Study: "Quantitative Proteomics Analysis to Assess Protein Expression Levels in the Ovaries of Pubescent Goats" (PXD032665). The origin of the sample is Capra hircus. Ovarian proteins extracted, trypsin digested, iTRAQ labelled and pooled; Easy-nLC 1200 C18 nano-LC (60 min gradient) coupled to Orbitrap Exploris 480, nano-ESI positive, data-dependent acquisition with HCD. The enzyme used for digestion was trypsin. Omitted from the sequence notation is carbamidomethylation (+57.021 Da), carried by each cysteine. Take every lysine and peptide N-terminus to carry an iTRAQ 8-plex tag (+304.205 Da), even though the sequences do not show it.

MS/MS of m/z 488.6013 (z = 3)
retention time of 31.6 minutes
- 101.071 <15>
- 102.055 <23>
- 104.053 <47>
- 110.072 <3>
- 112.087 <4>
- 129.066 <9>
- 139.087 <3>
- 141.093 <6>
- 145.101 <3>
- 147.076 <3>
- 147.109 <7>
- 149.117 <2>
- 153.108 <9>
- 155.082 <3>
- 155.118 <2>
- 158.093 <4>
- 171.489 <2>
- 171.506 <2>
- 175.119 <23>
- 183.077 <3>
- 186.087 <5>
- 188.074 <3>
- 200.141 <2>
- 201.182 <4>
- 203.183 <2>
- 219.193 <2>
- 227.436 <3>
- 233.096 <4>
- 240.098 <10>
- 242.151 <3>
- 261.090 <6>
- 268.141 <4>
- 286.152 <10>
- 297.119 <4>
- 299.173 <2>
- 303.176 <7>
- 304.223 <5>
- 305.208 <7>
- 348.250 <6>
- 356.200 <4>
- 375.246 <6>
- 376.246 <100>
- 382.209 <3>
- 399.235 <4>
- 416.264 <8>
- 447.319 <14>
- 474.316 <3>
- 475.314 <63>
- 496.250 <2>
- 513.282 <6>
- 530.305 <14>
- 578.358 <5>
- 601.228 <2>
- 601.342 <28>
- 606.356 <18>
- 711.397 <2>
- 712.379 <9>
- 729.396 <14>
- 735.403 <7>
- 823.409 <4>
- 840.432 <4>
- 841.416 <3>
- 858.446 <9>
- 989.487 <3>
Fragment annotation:
175.119 → y1 +R
303.176 → y2 +Q
416.264 → y3 +L
530.305 → y4 +N
601.342 → y5 +A
729.396 → y6 +Q
858.446 → y7 +E
989.487 → y8 +M
376.246 → b1 +A
475.314 → b2 +V
606.356 → b3 +M
735.403 → b4 +E
158.093 → y1-NH3
286.152 → y2-NH3
399.235 → y3-NH3
513.282 → y4-NH3
712.379 → y6-NH3
840.432 → y7-H2O
841.416 → y7-NH3
348.250 → a1
447.319 → a2
578.358 → a3
186.087 → internal AN
233.096 → internal ME-CO
242.151 → internal LQ
261.090 → internal ME
299.173 → internal ANL
101.071 → immonium Q
102.055 → immonium E
104.053 → immonium M
112.087 → immonium R-NH3
Top hit: AVMEQANLQR
How sure: 99%
Close rivals: none close
Modified residues: only the fixed ones | Mass error: -3.3 ppm | Matched intensity: 79% | Backbone bonds with an ion: 9 of 9 | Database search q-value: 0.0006 | Residues the ladder does not order: none